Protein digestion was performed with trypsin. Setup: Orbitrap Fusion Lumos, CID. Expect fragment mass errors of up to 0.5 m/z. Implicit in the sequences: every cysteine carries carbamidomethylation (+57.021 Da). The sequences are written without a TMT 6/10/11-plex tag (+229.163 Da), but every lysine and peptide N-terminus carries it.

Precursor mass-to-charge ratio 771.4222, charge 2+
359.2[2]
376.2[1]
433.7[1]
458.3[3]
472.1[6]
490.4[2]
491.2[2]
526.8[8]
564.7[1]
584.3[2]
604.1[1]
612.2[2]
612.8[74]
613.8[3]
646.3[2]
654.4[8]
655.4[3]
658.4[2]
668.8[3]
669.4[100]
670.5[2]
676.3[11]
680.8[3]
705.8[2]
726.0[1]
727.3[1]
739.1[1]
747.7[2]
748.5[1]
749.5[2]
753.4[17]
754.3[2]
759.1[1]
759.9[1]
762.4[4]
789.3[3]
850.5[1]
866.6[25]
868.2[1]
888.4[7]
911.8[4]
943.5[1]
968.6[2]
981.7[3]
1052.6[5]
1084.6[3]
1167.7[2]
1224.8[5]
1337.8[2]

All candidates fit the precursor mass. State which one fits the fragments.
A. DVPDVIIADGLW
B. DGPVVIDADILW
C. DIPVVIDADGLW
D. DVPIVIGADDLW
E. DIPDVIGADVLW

Answer: C (DIPVVIDADGLW). b and y ions that find a matching peak: 7 for A, 2 for B, 14 for C, 8 for D and 5 for E.

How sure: confident
Peak annotations:
- 458.3: b2
- 472.1: y4-H2O
- 490.4: y4
- 654.4: b4
- 655.4: b4 iso1
- 676.3: y6
- 753.4: b5
- 754.3: b5 iso1
- 762.4: prec-H2O++
- 789.3: y7
- 866.6: b6
- 888.4: y8
- 981.7: b7
- 1052.6: b8
- 1084.6: y10
- 1167.7: b9
- 1224.8: b10
- 1337.8: b11